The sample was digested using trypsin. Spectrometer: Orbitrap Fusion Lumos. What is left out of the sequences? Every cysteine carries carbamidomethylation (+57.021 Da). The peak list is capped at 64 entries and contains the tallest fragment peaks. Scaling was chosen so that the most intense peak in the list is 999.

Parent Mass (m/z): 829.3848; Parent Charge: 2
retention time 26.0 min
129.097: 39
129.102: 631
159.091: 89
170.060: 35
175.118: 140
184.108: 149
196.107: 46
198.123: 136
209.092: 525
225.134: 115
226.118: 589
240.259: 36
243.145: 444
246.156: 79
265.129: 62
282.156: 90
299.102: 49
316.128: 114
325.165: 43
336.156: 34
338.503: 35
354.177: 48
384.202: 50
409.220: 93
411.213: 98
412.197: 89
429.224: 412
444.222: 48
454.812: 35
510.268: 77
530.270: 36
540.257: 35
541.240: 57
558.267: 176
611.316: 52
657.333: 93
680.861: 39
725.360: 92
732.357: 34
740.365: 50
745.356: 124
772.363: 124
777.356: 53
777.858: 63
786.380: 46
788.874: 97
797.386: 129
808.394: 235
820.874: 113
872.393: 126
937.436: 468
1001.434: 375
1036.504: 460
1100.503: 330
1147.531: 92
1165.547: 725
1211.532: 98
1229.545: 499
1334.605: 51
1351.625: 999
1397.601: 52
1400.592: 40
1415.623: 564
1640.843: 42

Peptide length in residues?
13 residues in total.

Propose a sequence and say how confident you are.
{"NKWEVEM(+15.99)NTTYAR": 0.99}

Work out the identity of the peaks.
1351.625 (y11-CH4SO), 1165.547 (y10-CH4SO), 226.118 (b2-NH3), 1415.623 (y11), 1229.545 (y10), 937.436 (y8-CH4SO), 1036.504 (y9-CH4SO), 243.145 (b2), 429.224 (b3), 1001.434 (y8), 1100.503 (y9), 808.394 (y7-CH4SO), 558.267 (b4), 175.118 (y1), 797.386 (precursor-CH4SO++), 872.393 (y7), 772.363 (y12++), 225.134 (b2-H2O), 316.128 (internal WE), 820.874 (precursor-NH3++), 411.213 (b3-H2O), 1211.532 (y10-H2O), 657.333 (b5), 409.220 (y3), 725.360 (y6), 412.197 (b3-NH3), 159.091 (W immonium), 246.156 (y2), 510.268 (y4), 541.240 (b4-NH3), 611.316 (y5), 740.365 (y12-CH4SO++), 354.177 (y6-H2O++), 444.222 (internal KWE), 786.380 (b6), 530.270 (a4), 540.257 (b4-H2O), 336.156 (internal TYA)

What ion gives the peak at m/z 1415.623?
The peak at m/z 1415.623 is the ion y11, which here means the last 11 residues (WEVEMNTTYAR), charge 1+.

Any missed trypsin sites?
Yes, 1: after K2.

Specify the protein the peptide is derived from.
TonB-dependent receptor (CTM50_06035, A0A2D3NB87), residues 368 to 380 (other genes whose proteins hold it: 7).